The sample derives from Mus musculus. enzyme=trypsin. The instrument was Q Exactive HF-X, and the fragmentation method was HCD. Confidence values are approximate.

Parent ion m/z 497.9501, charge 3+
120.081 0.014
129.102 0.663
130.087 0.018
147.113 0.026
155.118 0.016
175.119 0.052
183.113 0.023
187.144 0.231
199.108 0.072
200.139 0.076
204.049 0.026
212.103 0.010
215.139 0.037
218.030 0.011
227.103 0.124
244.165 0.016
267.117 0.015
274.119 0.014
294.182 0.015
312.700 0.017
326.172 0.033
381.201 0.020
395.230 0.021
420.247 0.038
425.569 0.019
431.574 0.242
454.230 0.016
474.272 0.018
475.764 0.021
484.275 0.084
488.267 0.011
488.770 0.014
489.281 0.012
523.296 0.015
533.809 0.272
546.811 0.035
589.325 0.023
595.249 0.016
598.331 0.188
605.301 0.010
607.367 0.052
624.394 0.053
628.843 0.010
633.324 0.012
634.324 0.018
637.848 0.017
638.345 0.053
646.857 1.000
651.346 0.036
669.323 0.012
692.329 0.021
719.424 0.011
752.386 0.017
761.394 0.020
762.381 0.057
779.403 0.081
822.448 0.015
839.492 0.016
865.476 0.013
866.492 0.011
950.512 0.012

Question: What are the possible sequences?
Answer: AKPEVQSQPPRVR - confident, 99%

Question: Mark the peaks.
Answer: 175.12: y1, 624.39: y5, 312.70: y5++, 839.49: y7, 420.25: y7++, 484.28: y8++, 533.81: y9++, 598.33: y10++, 646.86: y11++, 431.57: y11+++, 474.27: y12+++, 200.14: b2, 607.37: y5-NH3, 950.51: y8-NH3, 475.76: y8-NH3++, 589.33: y10-H2O++, 637.85: y11-H2O++, 638.35: y11-NH3++, 183.11: b2-NH3, 199.11: PE-CO internal, 227.10: PE internal, 326.17: PEV internal, 454.23: PEVQ internal, 669.32: PEVQSQ internal